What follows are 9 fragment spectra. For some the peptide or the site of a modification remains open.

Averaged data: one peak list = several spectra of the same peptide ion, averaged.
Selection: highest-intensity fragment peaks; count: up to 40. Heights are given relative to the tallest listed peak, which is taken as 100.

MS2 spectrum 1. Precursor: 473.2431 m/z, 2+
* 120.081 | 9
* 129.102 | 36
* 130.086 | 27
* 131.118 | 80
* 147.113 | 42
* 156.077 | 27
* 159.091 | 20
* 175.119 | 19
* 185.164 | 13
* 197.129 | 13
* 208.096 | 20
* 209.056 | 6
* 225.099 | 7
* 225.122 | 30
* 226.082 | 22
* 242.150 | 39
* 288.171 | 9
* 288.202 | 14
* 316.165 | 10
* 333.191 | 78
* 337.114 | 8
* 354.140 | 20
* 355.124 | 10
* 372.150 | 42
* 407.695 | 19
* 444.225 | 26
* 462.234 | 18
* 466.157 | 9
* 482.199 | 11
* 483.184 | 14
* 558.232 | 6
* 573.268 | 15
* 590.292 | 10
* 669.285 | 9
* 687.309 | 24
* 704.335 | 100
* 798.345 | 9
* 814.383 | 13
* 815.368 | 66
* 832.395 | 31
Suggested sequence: LQNQEWK
Certainty: secure, 99%
Elemental formula: C42H64N12O13
Fragment matches:
147.113	y1
333.191	y2
462.234	y3
590.292	y4
704.335	y5
832.395	y6
242.150	b2
129.102	y1-H2O
130.086	y1-NH3
316.165	y2-NH3
444.225	y3-H2O
573.268	y4-NH3
687.309	y5-NH3
814.383	y6-H2O
815.368	y6-NH3
407.695	y6-H2O^2
225.122	b2-NH3
354.140	internal-NQE-H2O
372.150	internal-NQE
558.232	internal-NQEW
159.091	imm. W

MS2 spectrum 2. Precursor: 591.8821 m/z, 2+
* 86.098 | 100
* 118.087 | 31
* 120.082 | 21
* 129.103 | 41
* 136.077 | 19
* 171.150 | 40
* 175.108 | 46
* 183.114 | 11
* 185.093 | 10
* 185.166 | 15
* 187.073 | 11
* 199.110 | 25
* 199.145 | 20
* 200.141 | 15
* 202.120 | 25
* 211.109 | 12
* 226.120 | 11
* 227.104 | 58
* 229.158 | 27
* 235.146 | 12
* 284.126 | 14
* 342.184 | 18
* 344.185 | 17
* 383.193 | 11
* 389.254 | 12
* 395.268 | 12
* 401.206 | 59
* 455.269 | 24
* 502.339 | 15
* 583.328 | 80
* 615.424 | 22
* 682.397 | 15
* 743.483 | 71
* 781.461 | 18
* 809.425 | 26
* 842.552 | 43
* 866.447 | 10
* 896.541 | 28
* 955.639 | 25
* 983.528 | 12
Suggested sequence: LNLVQLIITR
Certainty: secure, 99%
Elemental formula: C54H99N15O14
Fragment matches:
389.254	y3
502.339	y4
615.424	y5
743.483	y6
842.552	y7
955.639	y8
211.109	b2-NH3
200.141	a2
455.269	internal-NLVQ
86.098	imm. L/I

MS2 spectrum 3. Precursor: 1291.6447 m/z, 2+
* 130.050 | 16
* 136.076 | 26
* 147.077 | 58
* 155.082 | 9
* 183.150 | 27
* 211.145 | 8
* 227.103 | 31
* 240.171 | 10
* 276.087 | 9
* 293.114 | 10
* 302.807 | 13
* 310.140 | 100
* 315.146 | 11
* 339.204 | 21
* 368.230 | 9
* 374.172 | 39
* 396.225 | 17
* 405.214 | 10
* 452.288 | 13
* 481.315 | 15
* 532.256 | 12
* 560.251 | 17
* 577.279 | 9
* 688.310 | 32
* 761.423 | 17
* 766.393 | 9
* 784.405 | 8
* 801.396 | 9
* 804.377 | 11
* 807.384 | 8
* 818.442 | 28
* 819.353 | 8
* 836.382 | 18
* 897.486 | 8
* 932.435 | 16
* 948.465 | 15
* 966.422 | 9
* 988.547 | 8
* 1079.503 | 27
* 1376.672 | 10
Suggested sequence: LMPEFWQFPTVSMGLGPIGAIYQ
Certainty: probable, 90%
Elemental formula: C123H180N26O31S2
Fragment matches:
147.077	y1
310.140	y2
761.423	y7
818.442	y8
988.547	y10
804.377	b6
932.435	b7
1079.503	b8
1376.672	b11
130.050	y1-NH3
293.114	y2-NH3
405.214	y3-H2O
155.082	internal-GP
183.150	internal-PI-CO
211.145	internal-PI
227.103	internal-PE
315.146	internal-WQ
339.204	internal-PIGA
374.172	internal-PEF
452.288	internal-PIGAI
560.251	internal-PEFW
688.310	internal-PEFWQ
136.076	imm. Y

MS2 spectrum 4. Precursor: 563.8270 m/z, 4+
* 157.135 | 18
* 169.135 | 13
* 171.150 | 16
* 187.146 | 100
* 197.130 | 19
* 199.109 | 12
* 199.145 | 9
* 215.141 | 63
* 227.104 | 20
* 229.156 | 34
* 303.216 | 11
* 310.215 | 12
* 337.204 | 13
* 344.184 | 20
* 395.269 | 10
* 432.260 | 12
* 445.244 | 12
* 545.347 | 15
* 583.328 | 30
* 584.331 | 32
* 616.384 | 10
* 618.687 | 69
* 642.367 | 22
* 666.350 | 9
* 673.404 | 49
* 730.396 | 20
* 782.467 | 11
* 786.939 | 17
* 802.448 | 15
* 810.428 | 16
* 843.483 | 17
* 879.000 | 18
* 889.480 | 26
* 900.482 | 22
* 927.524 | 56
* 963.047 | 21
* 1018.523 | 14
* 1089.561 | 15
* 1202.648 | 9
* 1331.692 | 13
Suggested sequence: LTIAPALLKELAESEGAIERK
Certainty: secure, 99%
Elemental formula: C100H174N26O32
Fragment matches:
303.216	y2
432.260	y3
545.347	y4
616.384	y5
673.404	y6
337.204	y6^2
802.448	y7
889.480	y8
445.244	y8^2
1018.523	y9
1089.561	y10
1202.648	y11
1331.692	y12
666.350	y12^2
730.396	y13^2
786.939	y14^2
843.483	y15^2
879.000	y16^2
927.524	y17^2
618.687	y17^3
963.047	y18^2
642.367	y18^3
215.141	b2
197.130	b2-H2O
310.215	b3-H2O
187.146	a2
395.269	internal-PALL

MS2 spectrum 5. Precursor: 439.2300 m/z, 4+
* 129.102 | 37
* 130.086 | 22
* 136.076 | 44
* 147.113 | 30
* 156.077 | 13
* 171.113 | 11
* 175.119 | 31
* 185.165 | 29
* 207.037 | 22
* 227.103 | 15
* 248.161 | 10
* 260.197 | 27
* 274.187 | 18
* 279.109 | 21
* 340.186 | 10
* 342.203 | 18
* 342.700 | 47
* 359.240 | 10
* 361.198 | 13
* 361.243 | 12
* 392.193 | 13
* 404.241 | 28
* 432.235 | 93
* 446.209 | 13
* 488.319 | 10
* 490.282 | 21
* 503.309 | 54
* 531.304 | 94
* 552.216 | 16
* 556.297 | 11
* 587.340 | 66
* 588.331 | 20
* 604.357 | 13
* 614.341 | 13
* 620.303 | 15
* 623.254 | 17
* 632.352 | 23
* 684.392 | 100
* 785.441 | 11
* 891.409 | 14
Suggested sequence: LVADHLIAANLAGHDSH
Certainty: uncertain, 60%
Alternatives: something unlisted - uncertain, 40%
Fragment matches:
156.077	y1
552.216	y5
623.254	y6
185.165	a2

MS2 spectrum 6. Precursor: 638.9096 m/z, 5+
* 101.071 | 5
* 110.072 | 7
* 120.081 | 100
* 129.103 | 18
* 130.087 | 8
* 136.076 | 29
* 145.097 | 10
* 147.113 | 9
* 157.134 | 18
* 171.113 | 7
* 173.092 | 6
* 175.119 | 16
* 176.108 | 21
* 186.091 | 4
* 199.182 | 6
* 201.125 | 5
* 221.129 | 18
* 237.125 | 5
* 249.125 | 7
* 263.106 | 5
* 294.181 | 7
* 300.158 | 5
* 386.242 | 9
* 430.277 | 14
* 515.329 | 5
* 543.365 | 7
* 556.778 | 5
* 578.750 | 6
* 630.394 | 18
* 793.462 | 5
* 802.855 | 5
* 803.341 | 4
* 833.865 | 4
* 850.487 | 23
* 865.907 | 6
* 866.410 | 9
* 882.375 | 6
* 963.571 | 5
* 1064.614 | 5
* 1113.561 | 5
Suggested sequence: LSGDVNLM[Oxidation]C[Carbamidomethyl]KLHHGTC[Carbamidomethyl]SHPEEAASLALAR
Certainty: uncertain, 60%
Alternatives: something unlisted - uncertain, 40%
Fragment matches:
175.119	y1
430.277	y4
543.365	y5
630.394	y6
201.125	b2
110.072	imm. H

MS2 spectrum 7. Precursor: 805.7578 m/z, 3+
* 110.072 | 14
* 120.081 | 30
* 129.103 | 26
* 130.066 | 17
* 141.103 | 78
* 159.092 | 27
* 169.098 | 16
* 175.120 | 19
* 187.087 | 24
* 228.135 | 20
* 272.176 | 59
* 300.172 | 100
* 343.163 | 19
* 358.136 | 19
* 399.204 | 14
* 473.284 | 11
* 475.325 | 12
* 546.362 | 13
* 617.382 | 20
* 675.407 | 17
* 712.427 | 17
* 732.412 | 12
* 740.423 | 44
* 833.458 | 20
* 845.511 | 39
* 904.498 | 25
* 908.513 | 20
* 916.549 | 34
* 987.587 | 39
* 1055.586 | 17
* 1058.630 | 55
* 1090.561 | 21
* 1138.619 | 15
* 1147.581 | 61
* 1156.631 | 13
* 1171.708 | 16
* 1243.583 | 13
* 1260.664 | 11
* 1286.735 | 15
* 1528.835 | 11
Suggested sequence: LWVQDMLN[Deamidated]QDIAAAGIEASLKK
Certainty: probable, 90%
Elemental formula: C107H175N27O34S
Fragment matches:
475.325	y4
546.362	y5
675.407	y6
845.511	y8
916.549	y9
987.587	y10
1058.630	y11
1171.708	y12
1286.735	y13
300.172	b2
129.103	y1-H2O
272.176	a2
228.135	internal-VQ
343.163	internal-VQD
159.092	imm. W

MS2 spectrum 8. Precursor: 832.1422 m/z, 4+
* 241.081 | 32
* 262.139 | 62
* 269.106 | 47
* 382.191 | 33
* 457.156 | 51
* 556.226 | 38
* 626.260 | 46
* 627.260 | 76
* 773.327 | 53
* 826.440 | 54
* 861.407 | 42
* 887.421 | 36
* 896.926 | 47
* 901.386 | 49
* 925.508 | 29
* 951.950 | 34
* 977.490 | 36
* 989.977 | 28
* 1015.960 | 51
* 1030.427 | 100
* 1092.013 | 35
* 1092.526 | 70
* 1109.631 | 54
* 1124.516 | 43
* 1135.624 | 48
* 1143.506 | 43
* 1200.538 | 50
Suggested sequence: MHIDEFQELGFSVAWRFPEGTSEEQIDK
Certainty: probable, 90%
Elemental formula: C149H217N37O48S
Fragment matches:
262.139	y2
861.407	y14^2
896.926	y15^2
989.977	y17^2
1092.013	y19^2
269.106	b2
382.191	b3
626.260	b5
773.327	b6
901.386	b7
1030.427	b8
1143.506	b9
1200.538	b10
1092.526	y19^2 M+1

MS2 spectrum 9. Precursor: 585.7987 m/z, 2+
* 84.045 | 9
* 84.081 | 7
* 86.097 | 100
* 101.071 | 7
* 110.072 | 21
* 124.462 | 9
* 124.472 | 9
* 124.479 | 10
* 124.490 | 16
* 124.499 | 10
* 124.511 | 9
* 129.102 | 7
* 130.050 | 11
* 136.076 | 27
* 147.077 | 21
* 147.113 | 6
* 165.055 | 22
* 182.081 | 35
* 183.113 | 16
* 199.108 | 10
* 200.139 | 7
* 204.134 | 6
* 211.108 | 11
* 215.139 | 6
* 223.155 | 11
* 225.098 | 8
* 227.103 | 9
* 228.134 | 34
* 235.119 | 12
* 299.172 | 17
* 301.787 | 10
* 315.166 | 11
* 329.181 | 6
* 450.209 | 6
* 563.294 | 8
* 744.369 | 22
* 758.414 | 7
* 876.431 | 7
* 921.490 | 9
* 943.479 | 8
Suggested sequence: LNAQPHGASLY
Certainty: secure, 99%
Elemental formula: C52H79N15O16
Fragment matches:
182.081	y1
744.369	y7
228.134	b2
299.172	b3
876.431	b9
211.108	b2-NH3
200.139	a2
235.119	internal-PH
329.181	internal-GASL
450.209	internal-PHGAS
563.294	internal-PHGASL
84.045	imm. Q-NH3
86.097	imm. L/I
101.071	imm. Q
110.072	imm. H
136.076	imm. Y

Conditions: The sample was prepared from Escherichia coli. Fragmented by HCD.